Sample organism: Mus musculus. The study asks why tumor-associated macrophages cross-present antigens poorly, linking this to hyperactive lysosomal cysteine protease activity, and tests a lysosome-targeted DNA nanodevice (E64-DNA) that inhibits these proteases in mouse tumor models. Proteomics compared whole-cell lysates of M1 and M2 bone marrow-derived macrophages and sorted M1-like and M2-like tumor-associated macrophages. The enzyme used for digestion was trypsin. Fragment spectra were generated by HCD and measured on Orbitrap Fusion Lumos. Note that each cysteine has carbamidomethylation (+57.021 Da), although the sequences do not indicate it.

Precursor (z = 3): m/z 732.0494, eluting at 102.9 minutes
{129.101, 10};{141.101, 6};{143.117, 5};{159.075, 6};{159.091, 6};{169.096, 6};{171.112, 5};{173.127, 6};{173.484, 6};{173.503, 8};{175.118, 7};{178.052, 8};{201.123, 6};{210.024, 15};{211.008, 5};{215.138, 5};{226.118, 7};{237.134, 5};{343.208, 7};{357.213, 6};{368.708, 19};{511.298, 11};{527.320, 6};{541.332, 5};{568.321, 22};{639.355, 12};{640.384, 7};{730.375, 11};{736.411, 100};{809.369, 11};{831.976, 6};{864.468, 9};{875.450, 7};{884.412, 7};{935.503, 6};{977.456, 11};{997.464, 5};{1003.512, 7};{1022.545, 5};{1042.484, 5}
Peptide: IGSVLAVCETAASAQPAGPAPAR
Match probability: 99%
Elemental formula: C93H156N28O31S; Theoretical neutral mass: 2193.1212 Da; Mass error: +2.4 ppm; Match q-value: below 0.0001; From protein: RNA polymerase II subunit A C-terminal domain phosphatase (Ctdp1, Q7TSG2); Protein's organism: Mus musculus; Order taken from the database: I1-G2, S3-V4, L5-A6, V7-A12, P19-A20, P21-A22
Annotated peaks:
{129.101, 10} [?];{141.101, 6} [int(PA-CO)];{143.117, 5} [a2];{159.075, 6} [int(AS)];{159.091, 6} [?];{169.096, 6} [int(PA)];{171.112, 5} [b2];{173.127, 6} [?];{173.484, 6} [?];{173.503, 8} [?];{175.118, 7} [y1];{178.052, 8} [?];{201.123, 6} [?];{210.024, 15} [?];{211.008, 5} [?];{215.138, 5} [?];{226.118, 7} [int(QP)];{237.134, 5} [?];{343.208, 7} [y3];{357.213, 6} [b4];{368.708, 19} [y8^2];{511.298, 11} [y5];{527.320, 6} [?];{541.332, 5} [b6];{568.321, 22} [y6];{639.355, 12} [y7];{640.384, 7} [?];{730.375, 11} [?];{736.411, 100} [y8];{809.369, 11} [?];{831.976, 6} [?];{864.468, 9} [y9];{875.450, 7} [?];{884.412, 7} [?];{935.503, 6} [y10];{977.456, 11} [?];{997.464, 5} [?];{1003.512, 7} [y21-H2O^2];{1022.545, 5} [y11];{1042.484, 5} [?]